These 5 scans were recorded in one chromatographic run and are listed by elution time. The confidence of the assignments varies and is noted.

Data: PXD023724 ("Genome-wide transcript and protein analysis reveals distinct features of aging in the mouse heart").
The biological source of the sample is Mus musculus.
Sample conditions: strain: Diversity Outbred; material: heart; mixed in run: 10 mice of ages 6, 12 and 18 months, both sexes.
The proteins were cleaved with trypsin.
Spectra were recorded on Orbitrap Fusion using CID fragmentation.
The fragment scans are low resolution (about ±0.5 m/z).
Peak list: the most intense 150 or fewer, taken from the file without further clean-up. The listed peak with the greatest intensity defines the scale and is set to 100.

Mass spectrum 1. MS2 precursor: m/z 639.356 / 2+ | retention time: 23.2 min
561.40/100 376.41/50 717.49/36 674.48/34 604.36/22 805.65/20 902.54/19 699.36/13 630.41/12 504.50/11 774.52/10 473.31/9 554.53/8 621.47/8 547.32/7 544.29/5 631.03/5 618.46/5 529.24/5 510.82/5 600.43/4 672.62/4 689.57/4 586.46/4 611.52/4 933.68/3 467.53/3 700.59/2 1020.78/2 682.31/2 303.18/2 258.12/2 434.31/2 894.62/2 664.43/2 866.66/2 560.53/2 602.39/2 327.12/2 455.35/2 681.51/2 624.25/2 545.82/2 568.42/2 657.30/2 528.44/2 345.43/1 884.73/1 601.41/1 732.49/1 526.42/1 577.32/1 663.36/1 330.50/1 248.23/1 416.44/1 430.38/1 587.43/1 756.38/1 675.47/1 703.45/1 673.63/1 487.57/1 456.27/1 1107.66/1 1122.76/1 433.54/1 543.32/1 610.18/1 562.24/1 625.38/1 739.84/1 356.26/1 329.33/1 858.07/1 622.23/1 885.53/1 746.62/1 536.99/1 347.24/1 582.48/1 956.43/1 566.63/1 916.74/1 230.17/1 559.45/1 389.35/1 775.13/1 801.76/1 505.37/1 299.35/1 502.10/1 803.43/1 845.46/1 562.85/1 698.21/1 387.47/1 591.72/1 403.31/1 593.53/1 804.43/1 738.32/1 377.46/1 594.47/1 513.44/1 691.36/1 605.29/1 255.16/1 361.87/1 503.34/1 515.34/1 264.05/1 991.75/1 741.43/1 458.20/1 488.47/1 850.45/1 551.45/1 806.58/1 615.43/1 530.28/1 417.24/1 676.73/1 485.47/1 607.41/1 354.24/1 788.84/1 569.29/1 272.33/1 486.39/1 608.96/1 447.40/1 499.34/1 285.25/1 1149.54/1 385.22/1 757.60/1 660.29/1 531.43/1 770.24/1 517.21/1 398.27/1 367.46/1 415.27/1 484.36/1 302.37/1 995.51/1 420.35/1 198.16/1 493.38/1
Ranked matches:
- AVSSQMIGQK(+229.16) (0.99)
Calculated monoisotopic mass: 1276.7012 Da | Cleavages seen: 8 of 9 | Protein: Succinate--CoA ligase [ADP-forming] subunit beta, mitochondrial (Sucla2, Q9Z2I9) | Position in protein: 130-139 | Neutral mass: 1276.697 Da | Order taken from the database: A1-V2
Assignments:
376.41 → y1
377.46 → y1 isotope
467.53 → y6^2+
473.31 → b5
504.50 → y2
505.37 → y2 isotope
510.82 → y7^2+
554.53 → y8^2+
561.40 → y3
562.24 → y3 isotope
586.46 → b6-H2O
587.43 → b6-H2O isotope
604.36 → b6
605.29 → b6 isotope
630.41 → p-H2O^2+
674.48 → y4
675.47 → y4 isotope
699.36 → b7-H2O
717.49 → b7
774.52 → b8
805.65 → y5
806.58 → y5 isotope
902.54 → b9
933.68 → y6
1020.78 → y7

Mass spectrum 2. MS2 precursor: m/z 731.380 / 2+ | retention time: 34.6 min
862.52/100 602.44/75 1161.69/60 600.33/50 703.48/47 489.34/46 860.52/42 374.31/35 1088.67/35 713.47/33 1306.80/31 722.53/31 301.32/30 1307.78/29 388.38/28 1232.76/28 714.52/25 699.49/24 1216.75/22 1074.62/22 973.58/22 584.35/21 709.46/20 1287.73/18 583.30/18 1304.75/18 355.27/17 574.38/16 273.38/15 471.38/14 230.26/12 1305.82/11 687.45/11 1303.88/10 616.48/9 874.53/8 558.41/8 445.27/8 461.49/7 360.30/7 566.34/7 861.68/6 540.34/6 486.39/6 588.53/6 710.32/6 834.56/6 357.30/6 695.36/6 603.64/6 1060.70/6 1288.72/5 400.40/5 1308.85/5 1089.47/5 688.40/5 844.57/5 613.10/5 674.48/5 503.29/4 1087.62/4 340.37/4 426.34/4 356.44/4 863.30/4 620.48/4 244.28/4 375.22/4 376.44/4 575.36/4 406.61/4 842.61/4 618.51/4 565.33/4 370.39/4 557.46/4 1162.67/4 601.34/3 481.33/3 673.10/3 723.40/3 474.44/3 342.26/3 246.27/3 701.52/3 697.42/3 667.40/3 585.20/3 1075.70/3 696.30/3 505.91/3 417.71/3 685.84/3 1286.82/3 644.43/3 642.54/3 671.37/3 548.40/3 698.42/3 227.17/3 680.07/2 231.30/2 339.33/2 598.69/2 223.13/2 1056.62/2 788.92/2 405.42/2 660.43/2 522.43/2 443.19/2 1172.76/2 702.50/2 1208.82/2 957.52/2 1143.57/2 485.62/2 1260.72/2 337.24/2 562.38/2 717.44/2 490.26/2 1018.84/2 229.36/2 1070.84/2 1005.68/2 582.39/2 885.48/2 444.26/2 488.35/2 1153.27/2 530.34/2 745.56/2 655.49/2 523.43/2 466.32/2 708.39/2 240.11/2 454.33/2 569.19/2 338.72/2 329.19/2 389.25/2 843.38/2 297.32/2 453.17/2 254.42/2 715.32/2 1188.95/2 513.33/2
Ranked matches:
- (+229.16)-ASTIEMPQ(+0.98)QAR (0.55)
- (+229.16)-ASTIEMPQQ(+0.98)AR (0.45)
The site of the modification is ambiguous.
Protein: Phospholamban (Pln, P61014) | Position in protein: 15-25 | Neutral mass: 1460.745 Da
Assignments for the leading candidate:
246.27 → y2
273.38 → a1
301.32 → b1
357.30 → y3-NH3
360.30 → a2
370.39 → b2-H2O
374.31 → y3
375.22 → y3 isotope
388.38 → b2
389.25 → b2 isotope
461.49 → a3
471.38 → b3-H2O
489.34 → b3
490.26 → b3 isotope
503.29 → y4
574.38 → a4
583.30 → y5-NH3
584.35 → b4-H2O
585.20 → b4-H2O isotope
600.33 → y5
601.34 → y5 isotope
602.44 → b4
713.47 → b5-H2O
722.53 → p-H2O^2+
834.56 → a6
844.57 → b6-H2O
860.52 → y7
861.68 → y7 isotope
862.52 → b6
973.58 → y8
1056.62 → y9-H2O
1074.62 → y9
1075.70 → y9 isotope
1088.67 → b8
1161.69 → y10
1162.67 → y10 isotope
1216.75 → b9
1287.73 → b10
1288.72 → b10 isotope

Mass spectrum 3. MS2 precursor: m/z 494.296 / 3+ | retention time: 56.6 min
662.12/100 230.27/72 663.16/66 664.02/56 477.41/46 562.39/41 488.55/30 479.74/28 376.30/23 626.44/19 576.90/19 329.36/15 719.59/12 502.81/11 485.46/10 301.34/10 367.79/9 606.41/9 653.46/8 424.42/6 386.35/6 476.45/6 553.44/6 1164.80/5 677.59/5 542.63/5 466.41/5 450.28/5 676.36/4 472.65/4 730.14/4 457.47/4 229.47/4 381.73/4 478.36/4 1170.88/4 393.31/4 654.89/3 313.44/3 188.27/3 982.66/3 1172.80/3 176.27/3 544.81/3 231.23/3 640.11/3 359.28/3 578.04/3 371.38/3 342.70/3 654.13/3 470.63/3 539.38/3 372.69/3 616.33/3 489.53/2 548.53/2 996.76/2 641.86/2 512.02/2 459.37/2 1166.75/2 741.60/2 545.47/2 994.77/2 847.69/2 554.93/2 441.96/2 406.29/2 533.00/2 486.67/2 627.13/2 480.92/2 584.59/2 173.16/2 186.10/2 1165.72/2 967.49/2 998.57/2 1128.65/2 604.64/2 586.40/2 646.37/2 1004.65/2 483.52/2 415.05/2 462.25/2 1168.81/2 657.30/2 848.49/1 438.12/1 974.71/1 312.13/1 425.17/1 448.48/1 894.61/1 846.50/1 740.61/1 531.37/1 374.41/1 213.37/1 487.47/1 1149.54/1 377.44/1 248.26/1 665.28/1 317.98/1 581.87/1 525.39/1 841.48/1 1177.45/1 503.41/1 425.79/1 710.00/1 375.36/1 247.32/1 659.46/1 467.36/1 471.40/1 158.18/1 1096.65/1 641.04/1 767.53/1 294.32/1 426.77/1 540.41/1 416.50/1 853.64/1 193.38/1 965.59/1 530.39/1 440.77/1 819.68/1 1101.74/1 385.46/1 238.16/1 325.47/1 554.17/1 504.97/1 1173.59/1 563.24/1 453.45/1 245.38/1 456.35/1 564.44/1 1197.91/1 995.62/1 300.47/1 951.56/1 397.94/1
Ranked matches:
- (+229.16)-VGVGPTIETK(+229.16) and a sodium ion in place of a proton (+21.982 Da), position not fixed by the fragments (0.90)
Protein: Titin (Ttn, A2ASS6) | Position in protein: 19869-19878 | Neutral mass: 1479.866 Da
Assignments:
301.34 → a1
329.36 → b1
376.30 → y1
377.44 → y1 isotope
386.35 → b2
457.47 → a3
459.37 → y2-H2O
477.41 → y2
478.36 → y2 isotope
485.46 → b3
488.55 → p-H2O^3+
502.81 → b8^2+
548.53 → y8^2+
553.44 → b9^2+
576.90 → y9^2+
741.60 → y4
996.76 → y7

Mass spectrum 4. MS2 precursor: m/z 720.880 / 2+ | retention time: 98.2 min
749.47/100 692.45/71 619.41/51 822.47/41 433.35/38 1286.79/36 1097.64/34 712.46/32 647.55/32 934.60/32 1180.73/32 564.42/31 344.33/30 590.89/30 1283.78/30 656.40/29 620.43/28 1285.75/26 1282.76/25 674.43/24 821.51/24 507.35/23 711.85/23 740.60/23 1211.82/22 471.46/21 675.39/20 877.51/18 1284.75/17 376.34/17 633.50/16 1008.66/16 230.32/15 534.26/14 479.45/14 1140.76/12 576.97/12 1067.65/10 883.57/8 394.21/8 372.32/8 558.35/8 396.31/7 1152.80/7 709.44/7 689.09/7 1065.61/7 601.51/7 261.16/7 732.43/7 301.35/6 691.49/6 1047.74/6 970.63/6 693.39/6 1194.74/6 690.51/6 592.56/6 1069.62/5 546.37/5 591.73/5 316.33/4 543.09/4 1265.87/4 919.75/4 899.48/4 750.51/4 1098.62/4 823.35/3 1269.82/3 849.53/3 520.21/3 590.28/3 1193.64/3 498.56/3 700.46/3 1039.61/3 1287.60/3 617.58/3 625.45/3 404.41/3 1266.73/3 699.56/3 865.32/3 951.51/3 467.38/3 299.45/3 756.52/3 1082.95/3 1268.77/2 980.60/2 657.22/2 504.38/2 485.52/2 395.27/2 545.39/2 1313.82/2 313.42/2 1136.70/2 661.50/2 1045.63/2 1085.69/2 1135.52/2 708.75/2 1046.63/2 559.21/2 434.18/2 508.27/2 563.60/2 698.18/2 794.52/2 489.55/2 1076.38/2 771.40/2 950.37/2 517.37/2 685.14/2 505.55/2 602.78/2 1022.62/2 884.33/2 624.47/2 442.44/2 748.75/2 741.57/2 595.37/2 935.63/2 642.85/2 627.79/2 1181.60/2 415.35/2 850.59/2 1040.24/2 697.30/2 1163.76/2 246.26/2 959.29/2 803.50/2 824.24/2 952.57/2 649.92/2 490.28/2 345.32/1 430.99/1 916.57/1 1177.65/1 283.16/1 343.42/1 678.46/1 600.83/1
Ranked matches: unknown
Neutral mass: 1439.745 Da

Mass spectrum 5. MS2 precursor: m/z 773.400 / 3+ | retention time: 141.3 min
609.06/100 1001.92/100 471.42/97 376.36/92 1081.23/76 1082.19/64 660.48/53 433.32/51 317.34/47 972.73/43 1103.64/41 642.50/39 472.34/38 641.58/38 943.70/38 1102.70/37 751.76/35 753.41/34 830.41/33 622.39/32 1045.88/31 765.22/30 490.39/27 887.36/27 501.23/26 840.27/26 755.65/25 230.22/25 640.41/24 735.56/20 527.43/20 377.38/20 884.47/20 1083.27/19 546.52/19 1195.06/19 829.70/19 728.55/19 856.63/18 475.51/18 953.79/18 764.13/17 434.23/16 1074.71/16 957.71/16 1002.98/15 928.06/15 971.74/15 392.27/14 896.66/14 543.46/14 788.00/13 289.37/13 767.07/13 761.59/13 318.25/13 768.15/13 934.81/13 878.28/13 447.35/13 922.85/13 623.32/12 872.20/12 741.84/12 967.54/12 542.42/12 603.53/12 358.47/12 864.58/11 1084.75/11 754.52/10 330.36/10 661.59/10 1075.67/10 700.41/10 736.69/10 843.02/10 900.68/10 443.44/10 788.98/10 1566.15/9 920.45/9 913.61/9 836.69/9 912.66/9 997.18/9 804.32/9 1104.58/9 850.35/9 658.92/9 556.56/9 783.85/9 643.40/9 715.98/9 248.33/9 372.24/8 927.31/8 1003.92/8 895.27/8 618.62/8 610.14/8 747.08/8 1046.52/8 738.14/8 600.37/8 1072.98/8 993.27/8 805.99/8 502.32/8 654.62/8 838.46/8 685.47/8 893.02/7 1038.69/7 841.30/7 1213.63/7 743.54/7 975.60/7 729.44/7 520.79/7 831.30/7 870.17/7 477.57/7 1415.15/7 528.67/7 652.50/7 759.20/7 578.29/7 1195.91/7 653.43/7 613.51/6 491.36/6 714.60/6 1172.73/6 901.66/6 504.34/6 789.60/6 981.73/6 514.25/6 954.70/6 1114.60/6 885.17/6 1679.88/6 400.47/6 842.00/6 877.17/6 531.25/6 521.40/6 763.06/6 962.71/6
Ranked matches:
- (+229.16)-SPLIIFSDC(+57.02)NMENAVK(+229.16) + a sodium ion in place of a proton (+21.982 Da) (site open) (0.90)
Protein: 4-trimethylaminobutyraldehyde dehydrogenase (Aldh9a1, Q9JLJ2) | Position in protein: 259-274 | Neutral mass: 2317.178 Da
Assignments:
317.34 → b1
376.36 → y1
377.38 → y1 isotope
475.51 → y2
527.43 → b3
546.52 → y3
609.06 → y8^2+
640.41 → b4
642.50 → y4-H2O
643.40 → y4-H2O isotope
660.48 → y4
661.59 → y4 isotope
735.56 → b5-H2O
736.69 → b5-H2O isotope
753.41 → b5
840.27 → y12^2+
896.66 → y13^2+
900.68 → b6
901.66 → b6 isotope
913.61 → b14-H2O^2+
1001.92 → y15^2+
1102.70 → b8